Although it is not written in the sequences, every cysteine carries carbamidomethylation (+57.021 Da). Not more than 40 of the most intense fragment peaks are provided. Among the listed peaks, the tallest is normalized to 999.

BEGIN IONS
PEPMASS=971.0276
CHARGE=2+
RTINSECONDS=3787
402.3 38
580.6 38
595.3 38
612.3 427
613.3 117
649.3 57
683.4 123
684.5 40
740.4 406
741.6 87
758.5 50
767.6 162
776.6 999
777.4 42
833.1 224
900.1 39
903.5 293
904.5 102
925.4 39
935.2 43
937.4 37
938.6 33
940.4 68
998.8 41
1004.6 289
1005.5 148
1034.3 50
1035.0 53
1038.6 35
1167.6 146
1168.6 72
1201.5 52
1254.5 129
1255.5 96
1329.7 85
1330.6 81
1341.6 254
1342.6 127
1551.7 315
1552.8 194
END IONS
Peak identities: [(402.3, "y3 +VQR"), (612.3, "y5 +PI"), (683.4, "y6 +A"), (740.4, "y7 +G"), (903.5, "y8 +Y"), (1004.6, "y9 +T"), (1167.6, "y10 +Y"), (1254.5, "y11 +S"), (1341.6, "y12 +S"), (1551.7, "y14 +PI"), (776.6, "y14++"), (833.1, "y15++ +I"), (937.4, "b8"), (1038.6, "b9 +T"), (1201.5, "b10 +Y"), (1329.7, "b12 +GA"), (595.3, "y5-NH3"), (767.6, "y14-H2O++"), (613.3, "y5 iso1"), (684.5, "y6 iso1"), (741.6, "y7 iso1"), (904.5, "y8 iso1"), (1005.5, "y9 iso1"), (1168.6, "y10 iso1"), (1255.5, "y11 iso1"), (1330.6, "b12 iso1"), (1342.6, "y12 iso1"), (1552.8, "y14 iso1")]
Leading candidate: YLIPISSYTYGAPIVQR
Certainty: confident, 99%
Formula: C92H141N21O25
Bond coverage: 11 of 16
Protein: Pumilio protein (TCDM_01096, V5BZN6)
Position in protein: 767-783
Protein's organism: Trypanosoma cruzi
Observed mass: 1940.041 Da

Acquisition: Derived from Trypanosoma cruzi Dm28c. Sample conditions: strain: Dm28c; treatment: pull-down bait TcSub2. Proteins were proteolysed with trypsin. Measured on LTQ Orbitrap XL ETD. The fragment scans are low resolution (about ±0.5 m/z).